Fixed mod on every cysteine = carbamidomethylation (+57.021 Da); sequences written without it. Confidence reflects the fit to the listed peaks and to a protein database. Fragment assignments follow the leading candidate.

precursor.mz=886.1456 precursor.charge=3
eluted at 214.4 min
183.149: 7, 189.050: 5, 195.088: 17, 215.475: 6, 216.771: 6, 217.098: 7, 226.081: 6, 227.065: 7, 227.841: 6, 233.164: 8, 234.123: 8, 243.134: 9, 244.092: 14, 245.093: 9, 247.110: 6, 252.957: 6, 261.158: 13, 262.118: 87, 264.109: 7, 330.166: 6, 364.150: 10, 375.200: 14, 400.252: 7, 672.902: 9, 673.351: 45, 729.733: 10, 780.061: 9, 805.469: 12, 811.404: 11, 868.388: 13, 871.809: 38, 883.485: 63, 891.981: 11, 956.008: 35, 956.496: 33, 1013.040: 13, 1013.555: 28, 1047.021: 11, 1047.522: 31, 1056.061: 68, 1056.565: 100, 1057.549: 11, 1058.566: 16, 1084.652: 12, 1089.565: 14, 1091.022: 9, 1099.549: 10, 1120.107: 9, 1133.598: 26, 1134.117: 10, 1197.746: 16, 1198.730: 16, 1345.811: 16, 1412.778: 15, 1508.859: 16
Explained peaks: a2 = 234.123, b2-NH3 = 245.093, b2 = 262.118, internal SIE = 330.166, b3 = 375.200, y6 = 673.351, y8 = 883.485, y17++ = 956.008, y19++ = 1056.061, y19++ 13C = 1056.565
Leading candidate: FNLK(carb)SIEEQLGTEIKPIPSNIDK (confidence 80%); else (carb)-FNLKSIEEQLGTEIKPIPSNIDK (confidence 10%)
The peaks do not settle the modification site.
Protein: Probable ATP-dependent RNA helicase DDX6 (DDX6, P26196) | Protein positions: 444-466 | Organism: Homo sapiens | Neutral mass: 2655.415 Da

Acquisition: The analysed material came from Homo sapiens. Sample details: strain: LoVo. Proteins were digested with trypsin. Fragmentation method: HCD.